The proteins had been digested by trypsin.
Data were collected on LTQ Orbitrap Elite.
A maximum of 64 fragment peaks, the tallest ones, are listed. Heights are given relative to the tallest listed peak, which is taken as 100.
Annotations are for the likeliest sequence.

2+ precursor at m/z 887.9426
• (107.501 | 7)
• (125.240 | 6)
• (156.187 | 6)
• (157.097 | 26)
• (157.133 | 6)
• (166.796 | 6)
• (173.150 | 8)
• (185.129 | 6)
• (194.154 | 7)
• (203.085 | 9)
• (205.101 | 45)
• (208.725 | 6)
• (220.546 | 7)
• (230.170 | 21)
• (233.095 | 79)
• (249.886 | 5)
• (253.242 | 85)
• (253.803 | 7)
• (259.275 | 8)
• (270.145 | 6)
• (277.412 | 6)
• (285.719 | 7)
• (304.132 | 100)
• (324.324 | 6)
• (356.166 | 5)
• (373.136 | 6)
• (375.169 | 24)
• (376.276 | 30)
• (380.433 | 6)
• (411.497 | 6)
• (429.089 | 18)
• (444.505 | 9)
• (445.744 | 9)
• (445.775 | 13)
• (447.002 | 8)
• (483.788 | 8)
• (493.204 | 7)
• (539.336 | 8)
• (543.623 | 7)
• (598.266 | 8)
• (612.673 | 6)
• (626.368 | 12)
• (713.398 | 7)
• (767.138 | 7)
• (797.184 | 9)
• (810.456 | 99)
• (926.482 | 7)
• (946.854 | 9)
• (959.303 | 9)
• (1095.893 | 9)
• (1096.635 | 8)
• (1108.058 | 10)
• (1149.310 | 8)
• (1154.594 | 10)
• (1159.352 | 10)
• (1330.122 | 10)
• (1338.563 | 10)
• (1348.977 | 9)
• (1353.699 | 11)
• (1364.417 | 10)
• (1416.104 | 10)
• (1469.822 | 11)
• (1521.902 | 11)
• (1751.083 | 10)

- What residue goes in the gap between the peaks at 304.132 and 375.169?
  It works out to 71.037, which fits alanine (A) (residue mass 71.037).

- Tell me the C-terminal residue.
  Lysine, K.

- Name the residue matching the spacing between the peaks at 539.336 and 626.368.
  A difference of 87.032 is observed; it matches serine (S), residue mass 87.032.

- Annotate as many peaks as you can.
  376.276 is y1 +K(tmt) | 539.336 is y2 +Y | 626.368 is y3 +S | 713.398 is y4 +S | 810.456 is y5 +P | 233.095 is b2 +TM | 304.132 is b3 +A | 375.169 is b4 +A | 205.101 is a2 | 157.133 is internal AI-CO | 185.129 is internal AI | 203.085 is internal MA | 230.170 is whole tag

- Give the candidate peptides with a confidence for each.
  TMAAISSSTDPSSYK(tmt)
Estimated probability: 0.99

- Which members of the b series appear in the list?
  b2, b3 and b4.

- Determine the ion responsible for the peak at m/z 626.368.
  The peak at m/z 626.368 belongs to y3, i.e. the last 3 residues (SYK), charge 1+.

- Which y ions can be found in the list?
  y1, y2, y3, y4 and y5.